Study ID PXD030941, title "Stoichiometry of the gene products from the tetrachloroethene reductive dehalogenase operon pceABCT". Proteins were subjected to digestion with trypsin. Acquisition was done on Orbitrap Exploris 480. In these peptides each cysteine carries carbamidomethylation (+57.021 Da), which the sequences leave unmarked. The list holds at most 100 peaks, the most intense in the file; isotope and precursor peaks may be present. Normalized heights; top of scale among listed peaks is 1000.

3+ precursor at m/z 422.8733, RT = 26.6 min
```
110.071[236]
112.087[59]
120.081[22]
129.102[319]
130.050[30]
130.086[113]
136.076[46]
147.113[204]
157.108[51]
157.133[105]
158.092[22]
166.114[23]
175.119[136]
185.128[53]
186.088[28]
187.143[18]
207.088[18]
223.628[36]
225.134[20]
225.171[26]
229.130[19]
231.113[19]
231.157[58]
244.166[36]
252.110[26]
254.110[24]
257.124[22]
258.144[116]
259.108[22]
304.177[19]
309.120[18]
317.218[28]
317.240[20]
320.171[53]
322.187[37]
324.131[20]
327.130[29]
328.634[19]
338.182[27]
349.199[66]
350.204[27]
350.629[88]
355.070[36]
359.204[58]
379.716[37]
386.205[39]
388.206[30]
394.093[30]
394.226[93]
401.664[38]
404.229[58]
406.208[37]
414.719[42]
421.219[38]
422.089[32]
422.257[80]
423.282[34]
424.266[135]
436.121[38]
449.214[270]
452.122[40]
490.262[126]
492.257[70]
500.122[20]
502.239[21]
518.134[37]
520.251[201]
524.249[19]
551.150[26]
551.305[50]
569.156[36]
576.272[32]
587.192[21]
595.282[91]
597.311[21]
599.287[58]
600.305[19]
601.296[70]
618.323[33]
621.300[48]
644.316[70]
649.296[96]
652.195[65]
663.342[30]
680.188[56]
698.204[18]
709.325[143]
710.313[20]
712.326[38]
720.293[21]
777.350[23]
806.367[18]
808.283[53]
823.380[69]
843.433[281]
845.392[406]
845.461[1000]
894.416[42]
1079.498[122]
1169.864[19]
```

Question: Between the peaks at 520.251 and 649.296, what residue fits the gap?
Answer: It works out to 129.045, which fits glutamate (E) (residue mass 129.043).

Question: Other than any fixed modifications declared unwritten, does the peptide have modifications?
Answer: The answer is no.

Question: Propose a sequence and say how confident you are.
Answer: RYEAEQSQQK
Match probability: 99%

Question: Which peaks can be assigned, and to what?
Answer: imm. R-NH3 (112.09), y1-H2O (129.10), y1-NH3 (130.09), imm. Y (136.08), y1 (147.11), y2-NH3 (258.14), b2 (320.17), y3-NH3 (386.21), a3 (421.22), b3 (449.21), y4 (490.26), a4 (492.26), b4-H2O (502.24), b4 (520.25), y5-H2O (600.31), y5-NH3 (601.30), y5 (618.32), a5 (621.30), b5 (649.30), b6 (777.35)

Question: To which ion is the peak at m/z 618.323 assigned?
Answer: The ion at m/z 618.323 is y5, corresponding to the last 5 residues (QSQQK), charge 1+.